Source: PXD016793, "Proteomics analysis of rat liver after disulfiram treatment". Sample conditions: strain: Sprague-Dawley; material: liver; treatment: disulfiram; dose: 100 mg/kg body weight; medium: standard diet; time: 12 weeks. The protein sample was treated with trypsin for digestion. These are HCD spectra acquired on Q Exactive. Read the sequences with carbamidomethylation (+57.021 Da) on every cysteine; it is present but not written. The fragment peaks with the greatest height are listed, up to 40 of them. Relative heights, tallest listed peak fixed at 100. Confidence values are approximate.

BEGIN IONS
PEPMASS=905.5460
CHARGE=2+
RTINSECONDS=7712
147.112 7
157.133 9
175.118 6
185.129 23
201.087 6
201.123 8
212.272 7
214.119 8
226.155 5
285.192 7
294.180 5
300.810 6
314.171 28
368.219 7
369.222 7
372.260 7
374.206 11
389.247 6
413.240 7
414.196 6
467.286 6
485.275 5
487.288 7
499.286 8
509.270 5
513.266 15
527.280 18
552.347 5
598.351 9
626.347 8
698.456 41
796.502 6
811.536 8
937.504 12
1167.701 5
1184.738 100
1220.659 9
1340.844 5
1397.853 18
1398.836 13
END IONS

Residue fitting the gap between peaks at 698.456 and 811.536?
The spacing of 113.080 matches leucine or isoleucine (L/I), whose residue mass is 113.084.

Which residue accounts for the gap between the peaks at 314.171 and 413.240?
The interval measures 99.069 and matches valine (V), residue mass 99.068.

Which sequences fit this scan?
{"IAEVGGVPYLLPLVNKK": "99%"}

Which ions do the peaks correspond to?
147.112 [y1], 157.133 [a2], 185.129 [b2], 201.087 [internal AE], 214.119 [internal VN], 314.171 [b3], 374.206 [internal PYL], 389.247 [y3], 413.240 [b4], 487.288 [internal PYLL], 499.286 [a6], 509.270 [b6-H2O], 527.280 [b6], 552.347 [internal PLVNK], 598.351 [a7], 626.347 [b7], 698.456 [y6], 811.536 [y7], 1167.701 [y10-NH3], 1184.738 [y10], 1340.844 [y12], 1397.853 [y13]

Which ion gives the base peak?
m/z 1184.738 is y10: the last 10 residues (PYLLPLVNKK), charge 1+.